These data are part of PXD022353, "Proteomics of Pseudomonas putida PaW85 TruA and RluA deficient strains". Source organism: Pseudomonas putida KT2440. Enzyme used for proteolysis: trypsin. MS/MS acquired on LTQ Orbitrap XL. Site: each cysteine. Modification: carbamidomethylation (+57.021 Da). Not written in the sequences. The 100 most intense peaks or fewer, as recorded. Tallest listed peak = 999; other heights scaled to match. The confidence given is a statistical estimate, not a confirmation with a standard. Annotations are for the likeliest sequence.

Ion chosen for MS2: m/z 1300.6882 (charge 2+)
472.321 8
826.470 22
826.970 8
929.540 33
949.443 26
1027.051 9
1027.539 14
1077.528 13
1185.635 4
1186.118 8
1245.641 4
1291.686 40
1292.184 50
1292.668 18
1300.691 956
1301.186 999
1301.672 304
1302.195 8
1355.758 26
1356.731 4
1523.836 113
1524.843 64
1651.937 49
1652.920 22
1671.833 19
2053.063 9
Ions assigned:
ion	m/z
prec++ M+1	1301.186
prec++	1300.691
y14	1523.836
y14 M+1	1524.843
prec-H2O++ M+1	1292.184
y15	1651.937
prec-H2O++	1291.686
y8	929.540
b10	949.443
y12	1355.758
y15++	826.470
b17	1671.833
y9-NH3	1027.539
b11	1077.528
y20	2053.063
y20++	1027.051
y15++ M+1	826.970
y4	472.321
y23++	1185.635
b13	1245.641
Top hit: VMGFIGGTADKPAPITDKEAEAILR
Confidence in the match: good
Not ruled out: none found
Modified residues: none
Molecular formula: C115H190N30O36S
Calculated monoisotopic mass: 2599.3680 Da
Error: -2.4 ppm
Share of listed intensity explained: 87%
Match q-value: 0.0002
Protein: Transcription termination/antitermination protein NusG (nusG, Q88QP6)
Taxon: Pseudomonas putida